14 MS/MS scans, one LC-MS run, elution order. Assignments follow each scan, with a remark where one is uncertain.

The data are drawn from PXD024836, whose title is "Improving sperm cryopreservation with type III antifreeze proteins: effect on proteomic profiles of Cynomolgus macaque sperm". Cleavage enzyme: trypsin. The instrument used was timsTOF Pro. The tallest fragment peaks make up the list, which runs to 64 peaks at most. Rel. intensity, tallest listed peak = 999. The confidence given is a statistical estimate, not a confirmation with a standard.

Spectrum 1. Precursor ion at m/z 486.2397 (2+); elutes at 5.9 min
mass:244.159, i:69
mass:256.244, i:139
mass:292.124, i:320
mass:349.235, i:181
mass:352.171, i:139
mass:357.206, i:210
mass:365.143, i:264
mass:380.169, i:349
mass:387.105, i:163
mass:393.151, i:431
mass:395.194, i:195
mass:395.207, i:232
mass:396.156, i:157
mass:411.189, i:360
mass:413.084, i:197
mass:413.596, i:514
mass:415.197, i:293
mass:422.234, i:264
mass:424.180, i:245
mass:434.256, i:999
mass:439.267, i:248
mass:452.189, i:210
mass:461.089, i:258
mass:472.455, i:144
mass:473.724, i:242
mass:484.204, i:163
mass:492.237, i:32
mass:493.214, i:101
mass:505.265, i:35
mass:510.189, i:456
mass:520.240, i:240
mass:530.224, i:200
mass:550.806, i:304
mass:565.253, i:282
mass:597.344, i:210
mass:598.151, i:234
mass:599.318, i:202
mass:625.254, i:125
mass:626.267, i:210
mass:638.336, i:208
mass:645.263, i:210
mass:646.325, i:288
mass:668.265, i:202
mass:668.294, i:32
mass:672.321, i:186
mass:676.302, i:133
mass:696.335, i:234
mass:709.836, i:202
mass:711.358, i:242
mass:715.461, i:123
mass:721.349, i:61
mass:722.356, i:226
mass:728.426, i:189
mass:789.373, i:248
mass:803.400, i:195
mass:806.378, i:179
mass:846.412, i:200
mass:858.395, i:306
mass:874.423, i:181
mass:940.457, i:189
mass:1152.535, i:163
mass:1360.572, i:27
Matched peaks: 434.256 = y4; 711.358 = y6 +YN; 874.423 = y7 +Y; 424.180 = b3 +PYY; 625.254 = b5 +NS
Potential peptides:
- PYYNSISK (80%)

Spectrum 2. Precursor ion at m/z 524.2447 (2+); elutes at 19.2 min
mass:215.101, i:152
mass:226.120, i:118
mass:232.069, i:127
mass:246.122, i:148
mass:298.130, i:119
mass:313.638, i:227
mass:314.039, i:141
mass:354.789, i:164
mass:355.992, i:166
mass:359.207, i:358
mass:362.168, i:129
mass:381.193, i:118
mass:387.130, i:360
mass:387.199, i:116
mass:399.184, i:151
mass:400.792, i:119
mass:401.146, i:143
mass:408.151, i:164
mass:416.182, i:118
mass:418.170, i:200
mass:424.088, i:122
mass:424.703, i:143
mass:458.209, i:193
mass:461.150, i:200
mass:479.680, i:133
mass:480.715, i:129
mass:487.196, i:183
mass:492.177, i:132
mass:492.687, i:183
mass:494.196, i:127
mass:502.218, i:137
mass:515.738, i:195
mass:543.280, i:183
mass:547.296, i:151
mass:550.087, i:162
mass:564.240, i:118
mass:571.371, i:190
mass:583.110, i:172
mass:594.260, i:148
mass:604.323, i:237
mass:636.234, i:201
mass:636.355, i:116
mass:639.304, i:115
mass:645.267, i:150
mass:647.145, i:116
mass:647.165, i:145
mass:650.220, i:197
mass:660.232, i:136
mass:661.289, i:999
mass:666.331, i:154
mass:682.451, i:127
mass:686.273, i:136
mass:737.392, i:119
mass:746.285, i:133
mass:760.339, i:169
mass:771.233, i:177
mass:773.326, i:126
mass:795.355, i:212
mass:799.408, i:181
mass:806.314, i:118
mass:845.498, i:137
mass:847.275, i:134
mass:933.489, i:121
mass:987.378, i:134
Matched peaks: 564.240 = y4; 661.289 = y5 +P; 387.199 = b4; 773.326 = b7 +PEC(+57.02); 418.170 = y3-17; 246.122 = a3; 359.207 = a4; 515.738 = precursor-17^2
Potential peptides:
- GFS(-18.01)IPEC(+57.02)QK (25%)

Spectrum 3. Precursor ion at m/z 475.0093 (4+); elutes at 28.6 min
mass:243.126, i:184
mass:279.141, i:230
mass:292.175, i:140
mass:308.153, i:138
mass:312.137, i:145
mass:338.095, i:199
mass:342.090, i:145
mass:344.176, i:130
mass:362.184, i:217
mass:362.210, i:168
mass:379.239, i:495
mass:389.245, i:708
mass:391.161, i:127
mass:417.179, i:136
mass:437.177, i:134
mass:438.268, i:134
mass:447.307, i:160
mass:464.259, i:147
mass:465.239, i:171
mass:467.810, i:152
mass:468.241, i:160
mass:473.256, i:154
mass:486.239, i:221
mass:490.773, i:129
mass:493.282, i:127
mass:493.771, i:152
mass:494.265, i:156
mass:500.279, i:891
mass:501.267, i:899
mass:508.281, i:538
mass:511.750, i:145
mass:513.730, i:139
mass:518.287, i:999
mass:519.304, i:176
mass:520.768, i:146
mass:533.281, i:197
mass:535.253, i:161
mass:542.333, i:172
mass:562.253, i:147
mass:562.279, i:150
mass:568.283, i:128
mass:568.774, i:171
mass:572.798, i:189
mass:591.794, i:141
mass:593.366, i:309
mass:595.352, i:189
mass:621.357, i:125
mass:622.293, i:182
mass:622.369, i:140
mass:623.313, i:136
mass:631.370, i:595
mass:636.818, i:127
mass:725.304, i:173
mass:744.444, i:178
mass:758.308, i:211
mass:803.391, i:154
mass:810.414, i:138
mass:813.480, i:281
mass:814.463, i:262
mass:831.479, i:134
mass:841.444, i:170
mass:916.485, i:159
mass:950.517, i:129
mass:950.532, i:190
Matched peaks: 389.245 = y3 +TLR; 518.287 = y4 +E; 631.370 = y5 +I; 744.444 = y6 +I; 831.479 = y7 +S; 533.281 = y9^2 +D(-18.01)H; 379.239 = b3 +KHL; 508.281 = b4 +E; 621.357 = b5 +I; 465.239 = b8^2 +NPD(-18.01); 500.279 = y4-18; 813.480 = y7-18; 814.463 = y7-17; 950.532 = y8-18; 572.798 = y10-18^2; 362.210 = b3-17; 568.283 = b10-18^2; 568.774 = b10-17^2; 593.366 = a5; 344.176 = internal-IET
Potential peptides:
- KHLEINPD(-18.01)HSIIETLR (65%)
- KHLEINPDHS(-18.01)IIETLR (20%)

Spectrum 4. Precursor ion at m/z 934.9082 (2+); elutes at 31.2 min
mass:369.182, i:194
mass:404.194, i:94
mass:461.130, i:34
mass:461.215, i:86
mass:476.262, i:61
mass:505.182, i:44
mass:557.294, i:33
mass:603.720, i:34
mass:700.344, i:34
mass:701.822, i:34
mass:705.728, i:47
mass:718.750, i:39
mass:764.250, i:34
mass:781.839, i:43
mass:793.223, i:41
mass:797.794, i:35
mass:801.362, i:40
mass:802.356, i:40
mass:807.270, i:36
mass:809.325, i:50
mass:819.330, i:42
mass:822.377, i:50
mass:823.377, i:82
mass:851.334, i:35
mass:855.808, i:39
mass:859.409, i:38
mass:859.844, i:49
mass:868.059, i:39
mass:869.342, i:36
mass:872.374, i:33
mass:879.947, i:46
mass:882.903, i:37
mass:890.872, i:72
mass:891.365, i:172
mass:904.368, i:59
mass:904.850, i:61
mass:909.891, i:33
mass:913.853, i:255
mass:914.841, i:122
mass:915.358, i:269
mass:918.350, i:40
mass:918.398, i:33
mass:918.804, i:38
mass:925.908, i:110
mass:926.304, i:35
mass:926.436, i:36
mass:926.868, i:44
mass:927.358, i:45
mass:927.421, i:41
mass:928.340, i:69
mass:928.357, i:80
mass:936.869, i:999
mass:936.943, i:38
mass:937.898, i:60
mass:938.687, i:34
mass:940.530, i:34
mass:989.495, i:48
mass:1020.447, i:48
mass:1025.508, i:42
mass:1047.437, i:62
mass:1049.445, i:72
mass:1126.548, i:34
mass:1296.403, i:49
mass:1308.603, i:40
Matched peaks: 925.908 = precursor-18^2
Potential peptides:
- KMASEREGSGSSGTGEQK(+43.01) (30%)
- K(+43.01)MASEREGSGSSGTGEQK (10%)

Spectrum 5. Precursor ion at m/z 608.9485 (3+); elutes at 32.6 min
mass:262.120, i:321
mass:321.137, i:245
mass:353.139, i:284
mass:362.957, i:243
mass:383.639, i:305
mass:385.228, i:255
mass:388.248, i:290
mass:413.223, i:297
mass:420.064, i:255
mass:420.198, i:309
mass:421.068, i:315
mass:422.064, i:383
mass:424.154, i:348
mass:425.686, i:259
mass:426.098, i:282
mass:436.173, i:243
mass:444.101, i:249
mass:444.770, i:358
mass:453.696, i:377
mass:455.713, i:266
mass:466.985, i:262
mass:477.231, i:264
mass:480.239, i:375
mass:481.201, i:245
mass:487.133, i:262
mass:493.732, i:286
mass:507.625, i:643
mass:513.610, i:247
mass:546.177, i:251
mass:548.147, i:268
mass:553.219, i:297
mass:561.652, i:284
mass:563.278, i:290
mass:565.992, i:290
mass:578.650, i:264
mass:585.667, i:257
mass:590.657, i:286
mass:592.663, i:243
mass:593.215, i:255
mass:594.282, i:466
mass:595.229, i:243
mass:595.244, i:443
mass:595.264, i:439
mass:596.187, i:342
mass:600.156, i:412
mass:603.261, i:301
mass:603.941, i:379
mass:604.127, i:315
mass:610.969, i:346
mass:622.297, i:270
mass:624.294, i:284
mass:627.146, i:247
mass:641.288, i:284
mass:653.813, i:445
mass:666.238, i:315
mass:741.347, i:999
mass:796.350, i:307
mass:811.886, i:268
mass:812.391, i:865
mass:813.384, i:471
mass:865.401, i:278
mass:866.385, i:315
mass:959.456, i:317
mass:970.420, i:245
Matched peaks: 480.239 = y4; 594.282 = y5 +N; 741.347 = y6 +F; 812.391 = y7 +A; 959.456 = y8 +F; 624.294 = b6; 866.385 = b8 +NQ
Potential peptides:
- PDGKPENQFAFNGEFK (90%)

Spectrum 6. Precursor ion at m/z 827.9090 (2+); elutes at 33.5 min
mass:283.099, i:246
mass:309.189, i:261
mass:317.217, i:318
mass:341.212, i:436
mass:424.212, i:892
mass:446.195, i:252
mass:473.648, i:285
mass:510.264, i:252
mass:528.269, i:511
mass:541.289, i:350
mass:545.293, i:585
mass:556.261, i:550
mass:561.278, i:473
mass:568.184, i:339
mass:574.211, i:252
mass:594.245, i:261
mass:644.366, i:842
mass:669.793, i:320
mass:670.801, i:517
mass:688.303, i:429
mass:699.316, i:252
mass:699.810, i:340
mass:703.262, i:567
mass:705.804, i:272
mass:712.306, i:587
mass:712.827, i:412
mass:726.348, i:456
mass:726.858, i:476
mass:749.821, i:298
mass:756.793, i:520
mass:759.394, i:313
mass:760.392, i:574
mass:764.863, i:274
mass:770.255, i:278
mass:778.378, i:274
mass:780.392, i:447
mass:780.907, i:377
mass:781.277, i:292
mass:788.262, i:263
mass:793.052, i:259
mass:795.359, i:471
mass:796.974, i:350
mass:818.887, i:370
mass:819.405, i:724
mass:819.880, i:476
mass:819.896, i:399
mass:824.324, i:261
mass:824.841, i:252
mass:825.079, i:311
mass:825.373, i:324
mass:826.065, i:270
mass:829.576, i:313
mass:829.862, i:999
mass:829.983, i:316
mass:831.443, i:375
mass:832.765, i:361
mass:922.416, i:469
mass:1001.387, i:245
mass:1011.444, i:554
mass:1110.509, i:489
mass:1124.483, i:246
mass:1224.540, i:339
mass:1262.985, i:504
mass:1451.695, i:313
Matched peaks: 317.217 = y3 +IGK; 545.293 = y5 +NN; 644.366 = y6 +V; 759.394 = y7 +D; 424.212 = b4; 712.306 = b6 +C(+57.02)Q; 825.373 = b7 +L; 1011.444 = b9 +AD; 1110.509 = b10 +V; 1224.540 = b11 +N; 1451.695 = b13 +NI; 528.269 = y5-17; 309.189 = b3-18; 818.887 = precursor-18^2; 819.405 = precursor-17^2
Potential peptides:
- QVVD(-18.01)C(+57.02)QLADVNNIGK (75%)

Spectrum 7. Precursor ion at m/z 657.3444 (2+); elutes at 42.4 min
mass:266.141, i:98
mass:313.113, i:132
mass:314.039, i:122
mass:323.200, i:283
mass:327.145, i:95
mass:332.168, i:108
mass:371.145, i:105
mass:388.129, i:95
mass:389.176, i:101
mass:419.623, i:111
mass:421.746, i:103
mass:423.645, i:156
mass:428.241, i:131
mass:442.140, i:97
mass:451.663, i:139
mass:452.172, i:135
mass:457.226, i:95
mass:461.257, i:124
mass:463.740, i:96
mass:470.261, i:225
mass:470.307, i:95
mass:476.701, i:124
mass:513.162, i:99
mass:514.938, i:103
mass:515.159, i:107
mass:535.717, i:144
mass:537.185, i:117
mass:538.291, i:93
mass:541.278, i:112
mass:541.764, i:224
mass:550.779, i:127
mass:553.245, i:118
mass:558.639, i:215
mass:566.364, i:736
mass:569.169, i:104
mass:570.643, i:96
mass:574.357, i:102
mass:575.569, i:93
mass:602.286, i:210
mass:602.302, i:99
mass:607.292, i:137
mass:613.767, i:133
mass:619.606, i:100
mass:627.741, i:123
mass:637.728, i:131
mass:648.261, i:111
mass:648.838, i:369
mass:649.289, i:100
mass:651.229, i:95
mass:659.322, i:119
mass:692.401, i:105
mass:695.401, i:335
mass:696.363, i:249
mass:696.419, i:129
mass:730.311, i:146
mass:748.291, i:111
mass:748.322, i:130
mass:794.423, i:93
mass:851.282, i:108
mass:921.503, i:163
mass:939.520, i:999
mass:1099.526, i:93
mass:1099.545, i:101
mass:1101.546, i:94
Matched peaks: 566.364 = y5; 695.401 = y6 +E; 421.746 = y7^2 +F; 939.520 = y8 +P; 470.261 = y8^2; 1099.545 = y9 +C(+57.02); 748.322 = b6; 921.503 = y8-18; 461.257 = y8-18^2; 541.278 = y9-18^2; 541.764 = y9-17^2; 730.311 = b6-18; 648.838 = precursor-17^2; 696.363 = internal-PFEPPK
Potential peptides:
- LTC(+57.02)PFEPPKPK (99%)

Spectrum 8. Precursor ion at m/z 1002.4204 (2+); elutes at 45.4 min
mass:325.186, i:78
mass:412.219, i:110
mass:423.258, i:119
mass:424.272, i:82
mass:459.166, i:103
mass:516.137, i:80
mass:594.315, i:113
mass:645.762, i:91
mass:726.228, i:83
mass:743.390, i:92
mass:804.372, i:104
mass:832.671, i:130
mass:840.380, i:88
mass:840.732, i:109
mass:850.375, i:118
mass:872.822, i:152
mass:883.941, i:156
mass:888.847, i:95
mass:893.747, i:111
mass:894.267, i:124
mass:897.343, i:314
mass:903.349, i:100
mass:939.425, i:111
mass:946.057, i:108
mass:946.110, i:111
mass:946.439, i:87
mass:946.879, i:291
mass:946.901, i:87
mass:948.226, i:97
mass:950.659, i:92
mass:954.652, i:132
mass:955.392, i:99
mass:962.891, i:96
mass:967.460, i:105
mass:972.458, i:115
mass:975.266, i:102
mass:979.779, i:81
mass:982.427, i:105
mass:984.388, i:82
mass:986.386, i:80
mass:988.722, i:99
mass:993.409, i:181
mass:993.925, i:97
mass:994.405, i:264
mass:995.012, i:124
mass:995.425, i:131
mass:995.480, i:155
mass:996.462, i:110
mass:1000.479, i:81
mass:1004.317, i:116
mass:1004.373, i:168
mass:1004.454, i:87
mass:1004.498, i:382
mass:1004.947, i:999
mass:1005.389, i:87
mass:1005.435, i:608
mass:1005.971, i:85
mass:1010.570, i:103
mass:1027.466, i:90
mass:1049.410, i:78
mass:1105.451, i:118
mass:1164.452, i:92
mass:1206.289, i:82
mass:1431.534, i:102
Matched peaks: 423.258 = y3 +YLK; 840.380 = y6 +C(+57.02)QE; 897.343 = y14^2; 325.186 = b3 +LPN; 412.219 = b4 +S; 1049.410 = b9; 1164.452 = b10 +D; 888.847 = y14-17^2; 993.409 = precursor-18^2; 993.925 = precursor-17^2
Potential peptides:
- LPNSC(+57.02)NTDFDC(+57.02)QEYLK (55%)

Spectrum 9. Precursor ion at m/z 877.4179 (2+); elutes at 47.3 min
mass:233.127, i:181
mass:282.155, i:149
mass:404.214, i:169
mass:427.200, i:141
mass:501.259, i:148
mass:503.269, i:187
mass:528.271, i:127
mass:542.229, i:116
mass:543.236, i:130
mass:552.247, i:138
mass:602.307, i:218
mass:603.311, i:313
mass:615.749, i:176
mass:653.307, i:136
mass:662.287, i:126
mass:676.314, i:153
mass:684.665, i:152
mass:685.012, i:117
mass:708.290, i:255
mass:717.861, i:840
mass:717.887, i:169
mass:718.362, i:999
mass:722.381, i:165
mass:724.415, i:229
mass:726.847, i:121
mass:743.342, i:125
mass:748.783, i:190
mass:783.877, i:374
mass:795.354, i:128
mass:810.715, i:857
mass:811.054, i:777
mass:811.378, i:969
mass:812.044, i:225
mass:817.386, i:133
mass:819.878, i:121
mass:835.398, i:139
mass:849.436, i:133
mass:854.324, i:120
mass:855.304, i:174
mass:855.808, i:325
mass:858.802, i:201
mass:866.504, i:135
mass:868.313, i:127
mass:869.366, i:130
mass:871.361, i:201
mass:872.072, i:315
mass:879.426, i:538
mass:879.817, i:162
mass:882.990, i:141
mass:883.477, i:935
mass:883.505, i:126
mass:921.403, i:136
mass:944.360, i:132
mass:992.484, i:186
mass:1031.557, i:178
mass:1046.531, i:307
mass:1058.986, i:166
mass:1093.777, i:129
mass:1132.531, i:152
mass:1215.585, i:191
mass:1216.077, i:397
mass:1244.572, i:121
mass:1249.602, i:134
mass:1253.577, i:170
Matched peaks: 404.214 = y3 +EQK; 501.259 = y4 +P; 602.307 = y5 +T; 883.477 = y8 +PAL; 1046.531 = y9 +Y; 717.861 = y12^2 +PYQ; 708.290 = b6; 871.361 = b7 +Y; 1253.577 = b11; 854.324 = b7-17; 718.362 = y12^2 isotope
Potential peptides:
- STMPYQYPALTPEQK (55%)

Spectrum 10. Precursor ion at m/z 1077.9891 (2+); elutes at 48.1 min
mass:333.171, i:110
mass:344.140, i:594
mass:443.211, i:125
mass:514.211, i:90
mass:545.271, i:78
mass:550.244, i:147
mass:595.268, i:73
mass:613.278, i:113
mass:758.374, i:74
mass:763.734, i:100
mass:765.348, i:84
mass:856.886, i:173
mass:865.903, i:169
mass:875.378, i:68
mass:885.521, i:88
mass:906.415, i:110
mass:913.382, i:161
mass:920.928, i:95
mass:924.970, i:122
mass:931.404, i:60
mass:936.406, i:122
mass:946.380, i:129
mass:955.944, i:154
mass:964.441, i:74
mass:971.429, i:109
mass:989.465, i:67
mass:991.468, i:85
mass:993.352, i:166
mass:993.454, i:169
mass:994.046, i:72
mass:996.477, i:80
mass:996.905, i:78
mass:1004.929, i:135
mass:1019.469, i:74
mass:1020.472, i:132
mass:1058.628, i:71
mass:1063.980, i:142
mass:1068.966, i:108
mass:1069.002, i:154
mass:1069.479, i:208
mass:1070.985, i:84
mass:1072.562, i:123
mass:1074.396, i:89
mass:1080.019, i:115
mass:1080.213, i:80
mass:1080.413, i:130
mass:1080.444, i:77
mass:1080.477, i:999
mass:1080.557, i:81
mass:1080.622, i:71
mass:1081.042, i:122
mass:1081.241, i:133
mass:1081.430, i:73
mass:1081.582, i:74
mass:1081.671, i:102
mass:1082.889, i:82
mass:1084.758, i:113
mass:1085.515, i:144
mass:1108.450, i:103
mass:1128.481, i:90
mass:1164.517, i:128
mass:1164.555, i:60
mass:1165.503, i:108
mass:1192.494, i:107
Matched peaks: 333.171 = y3 +DAK; 991.468 = y9; 856.886 = y16^2; 906.415 = y17^2 +V; 955.944 = y18^2 +V; 1020.472 = y19^2 +E; 344.140 = b3 +DEV; 443.211 = b4 +V; 1164.517 = b11; 1004.929 = b19^2; 613.278 = b6-18; 875.378 = b8-18; 1069.002 = precursor-18^2; 1069.479 = precursor-17^2
Potential peptides:
- DEVVSTDFVGDSHSSIFDAK (80%)

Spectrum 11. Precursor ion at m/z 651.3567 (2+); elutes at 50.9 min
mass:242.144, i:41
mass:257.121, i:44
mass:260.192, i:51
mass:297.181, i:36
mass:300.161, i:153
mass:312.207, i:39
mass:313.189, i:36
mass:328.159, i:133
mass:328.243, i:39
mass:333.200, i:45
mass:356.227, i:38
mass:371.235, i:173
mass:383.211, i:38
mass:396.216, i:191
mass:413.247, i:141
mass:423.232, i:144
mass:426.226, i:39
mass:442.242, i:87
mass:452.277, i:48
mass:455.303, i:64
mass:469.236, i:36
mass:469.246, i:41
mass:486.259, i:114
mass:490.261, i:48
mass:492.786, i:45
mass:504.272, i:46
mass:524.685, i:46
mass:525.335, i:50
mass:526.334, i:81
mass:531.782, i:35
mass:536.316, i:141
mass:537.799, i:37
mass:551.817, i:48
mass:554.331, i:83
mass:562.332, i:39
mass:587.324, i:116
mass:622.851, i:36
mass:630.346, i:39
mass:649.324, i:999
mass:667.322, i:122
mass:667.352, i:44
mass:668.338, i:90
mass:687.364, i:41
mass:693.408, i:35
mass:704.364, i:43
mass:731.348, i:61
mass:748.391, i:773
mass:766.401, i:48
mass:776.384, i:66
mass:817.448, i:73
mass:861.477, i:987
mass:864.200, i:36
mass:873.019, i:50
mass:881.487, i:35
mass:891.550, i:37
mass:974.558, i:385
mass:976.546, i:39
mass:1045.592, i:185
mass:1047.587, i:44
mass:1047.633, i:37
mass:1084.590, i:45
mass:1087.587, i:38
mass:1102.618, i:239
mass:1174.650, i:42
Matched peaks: none made
Potential peptides: unknown

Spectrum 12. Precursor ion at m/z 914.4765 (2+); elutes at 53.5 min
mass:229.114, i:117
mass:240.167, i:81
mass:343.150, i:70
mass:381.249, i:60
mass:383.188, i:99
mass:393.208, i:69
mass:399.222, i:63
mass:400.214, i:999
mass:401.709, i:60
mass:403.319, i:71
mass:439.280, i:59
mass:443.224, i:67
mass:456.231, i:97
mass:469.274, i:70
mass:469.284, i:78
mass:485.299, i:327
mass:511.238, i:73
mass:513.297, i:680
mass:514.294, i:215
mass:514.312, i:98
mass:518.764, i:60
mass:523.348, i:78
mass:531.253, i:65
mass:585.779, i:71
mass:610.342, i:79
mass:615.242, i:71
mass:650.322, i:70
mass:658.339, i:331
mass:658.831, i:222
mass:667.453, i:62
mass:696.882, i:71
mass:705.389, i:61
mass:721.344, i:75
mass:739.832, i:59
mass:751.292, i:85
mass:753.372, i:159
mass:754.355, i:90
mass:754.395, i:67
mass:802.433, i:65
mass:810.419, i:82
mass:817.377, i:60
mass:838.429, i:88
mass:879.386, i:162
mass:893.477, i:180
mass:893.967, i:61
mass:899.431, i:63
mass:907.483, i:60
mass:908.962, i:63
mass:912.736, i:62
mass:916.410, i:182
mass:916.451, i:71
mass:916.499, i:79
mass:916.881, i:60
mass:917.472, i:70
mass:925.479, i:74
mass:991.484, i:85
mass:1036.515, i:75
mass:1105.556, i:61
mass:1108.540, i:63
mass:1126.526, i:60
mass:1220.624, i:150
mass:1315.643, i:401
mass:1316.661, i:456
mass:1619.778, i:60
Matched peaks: 991.484 = y8; 1315.643 = y12; 658.339 = y12^2; 229.114 = b2 +VE; 400.214 = b3 +K(+43.01); 513.297 = b4 +I; 610.342 = b5 +P; 721.344 = b13^2; 383.188 = b3-17; 485.299 = a4
Potential peptides:
- VEK(+43.01)IPGGIIEDSC(+57.02)VLR (30%)
- (+43.01)-VEKIPGGIIEDSC(+57.02)VLR (5%)

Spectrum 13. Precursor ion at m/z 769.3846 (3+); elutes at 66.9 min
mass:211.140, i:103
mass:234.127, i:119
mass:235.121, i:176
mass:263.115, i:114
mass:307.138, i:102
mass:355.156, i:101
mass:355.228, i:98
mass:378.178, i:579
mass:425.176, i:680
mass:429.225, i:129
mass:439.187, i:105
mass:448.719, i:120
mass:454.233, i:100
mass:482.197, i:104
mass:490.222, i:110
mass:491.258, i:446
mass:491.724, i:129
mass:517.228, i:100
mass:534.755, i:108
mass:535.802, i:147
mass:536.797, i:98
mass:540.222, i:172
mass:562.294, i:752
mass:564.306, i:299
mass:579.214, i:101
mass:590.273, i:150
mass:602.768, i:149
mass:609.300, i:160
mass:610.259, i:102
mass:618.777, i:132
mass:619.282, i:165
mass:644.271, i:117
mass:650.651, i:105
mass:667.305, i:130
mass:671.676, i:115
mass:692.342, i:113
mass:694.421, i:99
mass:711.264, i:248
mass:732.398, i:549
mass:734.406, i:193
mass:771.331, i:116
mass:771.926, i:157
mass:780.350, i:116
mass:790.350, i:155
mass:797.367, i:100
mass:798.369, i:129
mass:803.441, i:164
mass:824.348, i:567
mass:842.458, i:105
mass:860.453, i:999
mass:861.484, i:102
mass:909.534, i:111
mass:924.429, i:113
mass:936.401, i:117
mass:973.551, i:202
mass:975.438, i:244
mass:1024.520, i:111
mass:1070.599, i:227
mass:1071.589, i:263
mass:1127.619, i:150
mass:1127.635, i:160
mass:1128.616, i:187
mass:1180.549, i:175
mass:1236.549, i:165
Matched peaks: 307.138 = y2 +C(+57.02)K; 378.178 = y3 +A; 491.258 = y4 +L; 562.294 = y5 +A; 732.398 = y7 +GI; 803.441 = y8 +A; 860.453 = y9 +G; 973.551 = y10 +L; 1070.599 = y11 +P; 535.802 = y11^2; 1127.619 = y12 +G; 564.306 = y12^2; 425.176 = b3 +NFY; 482.197 = b4 +G; 711.264 = b7 +GN(+0.98)G; 824.348 = b8 +I; 1236.549 = b13; 211.140 = internal-PL; 355.228 = internal-GIAL; 1128.616 = y12 isotope
Potential peptides:
- NFYGGN(+0.98)GIVGAQGPLGAGIALAC(+57.02)K (98%)

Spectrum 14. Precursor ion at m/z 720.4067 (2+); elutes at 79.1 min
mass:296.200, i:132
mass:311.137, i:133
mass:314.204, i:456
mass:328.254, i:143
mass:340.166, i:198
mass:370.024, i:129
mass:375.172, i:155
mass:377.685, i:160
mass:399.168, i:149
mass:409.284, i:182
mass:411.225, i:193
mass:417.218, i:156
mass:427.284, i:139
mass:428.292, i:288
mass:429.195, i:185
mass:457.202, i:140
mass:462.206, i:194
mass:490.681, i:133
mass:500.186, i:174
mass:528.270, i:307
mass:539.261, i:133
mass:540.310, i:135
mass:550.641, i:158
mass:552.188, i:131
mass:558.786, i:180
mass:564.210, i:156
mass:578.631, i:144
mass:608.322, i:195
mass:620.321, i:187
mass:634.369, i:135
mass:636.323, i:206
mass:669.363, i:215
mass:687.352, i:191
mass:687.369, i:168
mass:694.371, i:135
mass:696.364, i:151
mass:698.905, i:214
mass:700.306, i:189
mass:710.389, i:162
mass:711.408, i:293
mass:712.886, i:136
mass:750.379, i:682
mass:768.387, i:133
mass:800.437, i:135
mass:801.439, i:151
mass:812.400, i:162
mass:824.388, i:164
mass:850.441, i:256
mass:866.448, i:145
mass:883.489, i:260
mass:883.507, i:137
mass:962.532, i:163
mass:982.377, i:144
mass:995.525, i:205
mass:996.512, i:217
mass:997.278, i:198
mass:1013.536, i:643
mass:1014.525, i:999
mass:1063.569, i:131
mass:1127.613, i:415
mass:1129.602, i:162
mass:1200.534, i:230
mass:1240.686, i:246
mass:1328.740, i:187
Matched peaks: none made
Potential peptides: not identified